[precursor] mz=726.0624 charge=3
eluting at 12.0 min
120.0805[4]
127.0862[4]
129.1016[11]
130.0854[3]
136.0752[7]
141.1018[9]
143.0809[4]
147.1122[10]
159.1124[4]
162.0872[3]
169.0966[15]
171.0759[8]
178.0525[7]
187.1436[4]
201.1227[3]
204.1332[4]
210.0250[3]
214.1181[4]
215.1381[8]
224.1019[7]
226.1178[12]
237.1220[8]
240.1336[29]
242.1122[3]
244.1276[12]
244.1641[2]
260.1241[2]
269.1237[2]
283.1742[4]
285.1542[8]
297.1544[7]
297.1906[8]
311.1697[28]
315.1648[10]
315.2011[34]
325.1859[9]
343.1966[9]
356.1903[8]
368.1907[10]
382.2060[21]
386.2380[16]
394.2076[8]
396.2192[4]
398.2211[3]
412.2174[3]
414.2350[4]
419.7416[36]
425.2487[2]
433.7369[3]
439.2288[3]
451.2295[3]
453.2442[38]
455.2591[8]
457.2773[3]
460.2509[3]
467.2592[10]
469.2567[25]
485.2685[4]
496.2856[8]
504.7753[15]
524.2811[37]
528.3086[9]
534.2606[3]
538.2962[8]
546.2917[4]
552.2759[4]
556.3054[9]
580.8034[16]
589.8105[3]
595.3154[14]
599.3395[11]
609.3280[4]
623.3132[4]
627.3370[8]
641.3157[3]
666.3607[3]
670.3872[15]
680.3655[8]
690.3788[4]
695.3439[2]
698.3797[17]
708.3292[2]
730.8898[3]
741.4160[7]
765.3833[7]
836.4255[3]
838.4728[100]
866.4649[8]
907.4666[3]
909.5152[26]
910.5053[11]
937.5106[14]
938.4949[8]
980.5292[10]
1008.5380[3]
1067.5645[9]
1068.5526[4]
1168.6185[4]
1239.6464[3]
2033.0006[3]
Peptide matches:
#1 VGSVAAAAAPAAATSAAPAAAAAAPAK | 0.99
Modified residues: none; Molecular formula: C94H158N28O31; Theoretical neutral mass: 2175.1648 Da; Intensity explained: 67%; Protein: Large ribosomal subunit protein P2 (rplp2, P22683); Position in protein: 60-86; Organism: Dictyostelium discoideum; Neutral mass: 2175.165 Da; Stretches of unproven order: V1-S3, P10-A11, P25-A26
Fragment assignments: 129.10 a(2) | 130.09 y(1)-NH3 | 141.10 int AP-CO | 143.08 int AA | 147.11 y(1) | 169.10 int AP | 201.12 y(2)-NH3 | 214.12 int AAA | 226.12 b(3)-H2O | 240.13 int AAP | 242.11 int ATS-H2O | 244.13 b(3) | 260.12 int ATS | 285.15 int AAAA | 297.19 y(3)-H2O | 311.17 int AAAP | 315.16 int GSVA | 315.20 y(3) | 325.19 b(4)-H2O | 343.20 b(4) | 382.21 int PAAAA | 386.24 y(4) | 396.22 b(5)-H2O | 412.22 int PAAAT | 414.24 b(5) | 419.74 y(10) 2+ | 453.24 int PAAAAA | 455.26 y(11) 2+ | 457.28 y(5) | 467.26 b(6)-H2O | 485.27 b(6) | 528.31 y(6) | 538.30 b(7)-H2O | 556.31 b(7) | 599.34 y(7) | 609.33 b(8)-H2O | 627.34 b(8) | 670.39 y(8) | 680.37 b(9)-H2O | 698.38 b(9) | 730.89 y(18)-H2O 2+ | 741.42 y(9) | 838.47 y(10) | 866.46 b(11) | 909.52 y(11) | 937.51 b(12) | 980.53 y(12) | 1008.54 b(13) | 1067.56 y(13) | 1168.62 y(14) | 1239.65 y(15)

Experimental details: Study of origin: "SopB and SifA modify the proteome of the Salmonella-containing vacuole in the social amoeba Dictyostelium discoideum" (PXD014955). The study covers Dictyostelium discoideum and Salmonella enterica subsp. enterica serovar Typhimurium str. 14028S. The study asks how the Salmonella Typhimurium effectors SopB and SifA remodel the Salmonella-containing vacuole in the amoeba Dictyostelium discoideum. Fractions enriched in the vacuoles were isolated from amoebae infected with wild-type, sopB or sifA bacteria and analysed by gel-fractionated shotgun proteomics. Conditions of this sample: fraction: gel slice 4. Protein digestion was performed with trypsin. The measurements used Q Exactive as the mass spectrometer and HCD for fragmentation.